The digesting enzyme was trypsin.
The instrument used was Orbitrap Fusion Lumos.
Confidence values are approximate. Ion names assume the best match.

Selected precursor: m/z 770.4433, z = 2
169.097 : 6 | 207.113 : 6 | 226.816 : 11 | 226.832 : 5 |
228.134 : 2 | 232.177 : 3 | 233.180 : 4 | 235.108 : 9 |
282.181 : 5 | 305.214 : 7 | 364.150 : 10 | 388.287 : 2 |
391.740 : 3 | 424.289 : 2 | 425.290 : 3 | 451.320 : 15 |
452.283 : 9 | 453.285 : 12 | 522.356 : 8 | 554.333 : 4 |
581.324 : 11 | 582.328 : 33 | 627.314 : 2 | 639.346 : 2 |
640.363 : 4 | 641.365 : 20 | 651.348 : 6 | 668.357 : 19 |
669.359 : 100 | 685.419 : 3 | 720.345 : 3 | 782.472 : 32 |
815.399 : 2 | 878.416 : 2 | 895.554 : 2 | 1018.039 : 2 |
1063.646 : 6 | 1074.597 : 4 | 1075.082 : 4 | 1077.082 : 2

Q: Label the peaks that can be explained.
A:
m/z 207.113: a2
m/z 235.108: b2
m/z 282.181: internal LPA
m/z 305.214: intact tag
m/z 364.150: b3
m/z 451.320: y1
m/z 522.356: y2
m/z 627.314: b6-18
m/z 685.419: y3
m/z 782.472: y4
m/z 895.554: y5
m/z 1063.646: y7

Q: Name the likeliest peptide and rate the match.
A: {"SFELPALPYAK(tmtpro)": "high"}

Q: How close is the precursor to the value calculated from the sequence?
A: Calculated m/z: 770.4407; error: +3.3 ppm.

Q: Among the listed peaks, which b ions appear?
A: b2 and b3.

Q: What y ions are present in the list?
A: y1, y2, y3, y4, y5 and y7.

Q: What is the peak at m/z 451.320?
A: m/z 451.320, ion y1, the last residue (K), charge 1+.